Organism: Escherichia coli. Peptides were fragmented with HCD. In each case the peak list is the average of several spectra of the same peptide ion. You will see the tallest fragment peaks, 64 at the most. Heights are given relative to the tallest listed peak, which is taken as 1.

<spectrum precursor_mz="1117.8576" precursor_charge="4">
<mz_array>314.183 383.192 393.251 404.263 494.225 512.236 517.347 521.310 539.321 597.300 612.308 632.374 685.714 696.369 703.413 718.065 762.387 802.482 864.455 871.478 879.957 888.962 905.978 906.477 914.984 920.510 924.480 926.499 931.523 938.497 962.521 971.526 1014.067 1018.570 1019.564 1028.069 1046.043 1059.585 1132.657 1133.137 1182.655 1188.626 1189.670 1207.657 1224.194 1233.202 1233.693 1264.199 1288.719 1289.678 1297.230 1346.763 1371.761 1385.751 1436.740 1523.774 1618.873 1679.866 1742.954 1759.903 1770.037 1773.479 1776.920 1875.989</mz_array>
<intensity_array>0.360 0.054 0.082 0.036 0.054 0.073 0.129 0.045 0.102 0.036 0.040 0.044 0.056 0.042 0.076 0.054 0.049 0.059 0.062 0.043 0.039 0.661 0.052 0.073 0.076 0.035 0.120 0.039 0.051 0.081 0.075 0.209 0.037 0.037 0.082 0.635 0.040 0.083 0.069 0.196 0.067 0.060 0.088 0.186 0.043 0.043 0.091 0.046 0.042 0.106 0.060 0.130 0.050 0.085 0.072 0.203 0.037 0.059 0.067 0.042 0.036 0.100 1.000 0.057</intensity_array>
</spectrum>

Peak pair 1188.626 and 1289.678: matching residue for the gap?
Gap 101.052: threonine (T), residue mass 101.048.

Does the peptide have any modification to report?
Nope.

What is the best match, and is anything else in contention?
GKQPGEVEVPVIGGHSGVTILPLLSQVPGVSFTEQEVADLTKR, 99%

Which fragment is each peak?
314.18 -> b3, 383.19 -> PGEV internal, 404.26 -> y3, 512.24 -> PGEVE internal, 517.35 -> y4, 539.32 -> PLLSQ internal, 597.30 -> b6, 632.37 -> y5, 685.71 -> b21^3, 696.37 -> b7, 703.41 -> y6, 718.07 -> b22^3, 762.39 -> y13^2, 802.48 -> y7, 864.46 -> b18^2, 879.96 -> y16-H2O^2, 888.96 -> y16^2, 905.98 -> b19-H2O^2, 906.48 -> b9-H2O, 914.98 -> b19^2, 924.48 -> b9, 931.52 -> y8, 938.50 -> y17^2, 962.52 -> b20-H2O^2, 971.53 -> b20^2, 1019.56 -> b21-NH3^2, 1028.07 -> b21^2, 1046.04 -> y19^2, 1059.59 -> y9, 1133.14 -> b23^2, 1188.63 -> y10, 1189.67 -> b24^2, 1207.66 -> y22^2, 1224.19 -> b25-H2O^2, 1233.20 -> b25^2, 1233.69 -> b12, 1264.20 -> y23^2, 1288.72 -> b26-NH3^2, 1289.68 -> y11, 1297.23 -> b26^2, 1346.76 -> b27^2, 1385.75 -> y40^3, 1436.74 -> y12, 1523.77 -> y13, 1679.87 -> y15, 1759.90 -> y16-NH3, 1776.92 -> y16, 1875.99 -> y17

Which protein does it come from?
Malate dehydrogenase (mdh, P61889), residues 163 to 205.

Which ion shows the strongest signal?
m/z 1776.920 is due to y16, that is, the last 16 residues (PGVSFTEQEVADLTKR), charge 1+.

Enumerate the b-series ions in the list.
b3, b6, b7, b9, b12, b18, b19, b20, b21, b22, b23, b24, b25, b26 and b27.

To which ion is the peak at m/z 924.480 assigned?
m/z 924.480 is b9: the first 9 residues (GKQPGEVEV), charge 1+.